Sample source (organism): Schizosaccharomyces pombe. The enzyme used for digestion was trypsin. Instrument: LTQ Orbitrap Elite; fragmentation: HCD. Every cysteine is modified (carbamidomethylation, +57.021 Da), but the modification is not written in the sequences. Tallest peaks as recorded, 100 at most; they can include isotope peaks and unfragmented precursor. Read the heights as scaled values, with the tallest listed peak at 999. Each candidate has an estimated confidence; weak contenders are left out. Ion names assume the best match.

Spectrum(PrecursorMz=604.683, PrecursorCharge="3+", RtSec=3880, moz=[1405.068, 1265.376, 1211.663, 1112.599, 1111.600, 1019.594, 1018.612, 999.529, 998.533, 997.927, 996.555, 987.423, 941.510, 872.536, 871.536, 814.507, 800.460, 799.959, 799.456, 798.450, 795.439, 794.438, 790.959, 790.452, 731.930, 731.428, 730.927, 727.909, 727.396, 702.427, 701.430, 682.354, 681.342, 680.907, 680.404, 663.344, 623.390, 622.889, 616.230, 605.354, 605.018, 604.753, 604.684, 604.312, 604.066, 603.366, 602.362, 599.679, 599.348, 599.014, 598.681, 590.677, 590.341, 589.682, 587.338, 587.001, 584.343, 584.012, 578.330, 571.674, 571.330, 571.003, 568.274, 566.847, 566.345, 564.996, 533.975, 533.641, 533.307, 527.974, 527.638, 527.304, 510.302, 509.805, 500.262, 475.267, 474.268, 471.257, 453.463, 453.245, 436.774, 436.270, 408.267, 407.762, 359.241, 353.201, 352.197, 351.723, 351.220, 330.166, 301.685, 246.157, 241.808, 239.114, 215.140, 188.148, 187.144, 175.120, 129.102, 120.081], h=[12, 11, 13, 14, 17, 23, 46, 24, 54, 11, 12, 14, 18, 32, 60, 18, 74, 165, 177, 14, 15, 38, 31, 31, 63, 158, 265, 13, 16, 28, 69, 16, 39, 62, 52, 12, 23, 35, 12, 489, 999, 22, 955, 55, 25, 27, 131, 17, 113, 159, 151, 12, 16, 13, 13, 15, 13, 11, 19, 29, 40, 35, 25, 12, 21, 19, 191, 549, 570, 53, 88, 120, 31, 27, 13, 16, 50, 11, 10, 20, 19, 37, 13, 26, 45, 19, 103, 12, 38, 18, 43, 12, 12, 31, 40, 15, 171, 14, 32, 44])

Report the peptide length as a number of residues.
16 residues long.

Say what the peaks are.
* 175.120 = y1
* 246.157 = y2
* 359.241 = y3
* 474.268 = y4
* 602.362 = y5
* 301.685 = y5++
* 701.430 = y6
* 351.220 = y6++
* 814.507 = y7
* 407.762 = y7++
* 871.536 = y8
* 436.270 = y8++
* 1018.612 = y9
* 509.805 = y9++
* 566.345 = y10++
* 622.889 = y11++
* 680.404 = y12++
* 730.927 = y13++
* 799.456 = y14++
* 533.307 = y14+++
* 571.003 = y15+++
* 215.140 = b2
* 352.197 = b3
* 453.245 = b4
* 568.274 = b5
* 794.438 = b7
* 941.510 = b8
* 471.257 = b8++
* 998.533 = b9
* 1111.600 = b10
* 727.396 = b13++
* 584.343 = y5-H2O
* 790.452 = y14-H2O++
* 663.344 = b6-H2O
* 187.144 = a2
* 598.681 = p-H2O+++
* 604.684 = p+++
* 239.114 = internal HT
* 330.166 = internal TDI
* 120.081 = imm(F)
* 188.148 = a2 13C
* 351.723 = y6++ 13C
* 353.201 = b3 13C
* 408.267 = y7++ 13C
* 436.774 = y8++ 13C
* 510.302 = y9++ 13C
* 533.641 = y14+++ 13C
* 533.975 = y14+++ 13C2
* 566.847 = y10++ 13C
* 599.014 = p-H2O+++ 13C
* 599.348 = p-H2O+++ 13C2
* 599.679 = p-H2O+++ 13C3
* 603.366 = y5 13C
* 605.018 = p+++ 13C
* 605.354 = p+++ 13C2
* 623.390 = y11++ 13C
* 680.907 = y12++ 13C
* 702.427 = y6 13C
* 731.428 = y13++ 13C
* 731.930 = y13++ 13C2
* 790.959 = y14-H2O++ 13C
* 795.439 = b7 13C
* 799.959 = y14++ 13C
* 800.460 = y14++ 13C2
* 872.536 = y8 13C
* 999.529 = b9 13C
* 1112.599 = b10 13C

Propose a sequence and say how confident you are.
1. TLHTDILFGLVKDIAR | 0.99